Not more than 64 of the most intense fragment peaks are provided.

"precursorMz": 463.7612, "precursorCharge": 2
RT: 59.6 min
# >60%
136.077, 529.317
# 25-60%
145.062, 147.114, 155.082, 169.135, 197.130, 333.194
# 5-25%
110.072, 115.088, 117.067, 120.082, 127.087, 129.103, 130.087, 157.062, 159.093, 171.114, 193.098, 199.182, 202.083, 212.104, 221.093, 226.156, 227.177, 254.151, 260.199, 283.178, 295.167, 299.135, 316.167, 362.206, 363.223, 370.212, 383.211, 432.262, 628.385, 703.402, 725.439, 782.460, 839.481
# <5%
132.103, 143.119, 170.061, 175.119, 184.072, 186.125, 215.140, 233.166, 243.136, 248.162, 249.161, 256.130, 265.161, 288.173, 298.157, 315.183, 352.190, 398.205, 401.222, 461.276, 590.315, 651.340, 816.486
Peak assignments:
  147.114 y1 +K
  333.194 y2 +W
  432.262 y3 +V
  529.317 y4 +P
  265.161 y4^2
  628.385 y5 +V
  725.439 y6 +P
  363.223 y6^2
  782.460 y7 +G
  839.481 y8 +G
  145.062 b2 +SG
  202.083 b3 +G
  299.135 b4 +P
  398.205 b5 +V
  129.103 y1-H2O
  130.087 y1-NH3
  315.183 y2-H2O
  316.167 y2-NH3
  184.072 b3-H2O
  117.067 a2
  370.212 a5
  127.087 int(GP-CO)
  155.082 int(GP)
  169.135 int(PV-CO)
  197.130 int(PV)
  212.104 int(GGP)
  254.151 int(GPV)
  383.211 int(PVW)
  159.093 Imm-W
ID: SGGPVPVWK - 99%
Calculated monoisotopic mass: 925.5022 Da
Mass error: +6.1 ppm
Matched intensity: 66%
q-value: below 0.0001
Source protein: NADH-ubiquinone oxidoreductase subunit NUO2 (NUO2, Q5AEI1)
Taxon: Candida albicans
Measured neutral mass: 925.508 Da
Stretches of unproven order: none

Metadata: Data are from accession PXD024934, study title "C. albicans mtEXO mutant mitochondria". The sample was prepared from Candida albicans. Experimental condition: material: isolated mitochondria; extract: FASP trypsin digest. enzyme=trypsin. MS2 spectra: HCD, acquired on LTQ Orbitrap Elite.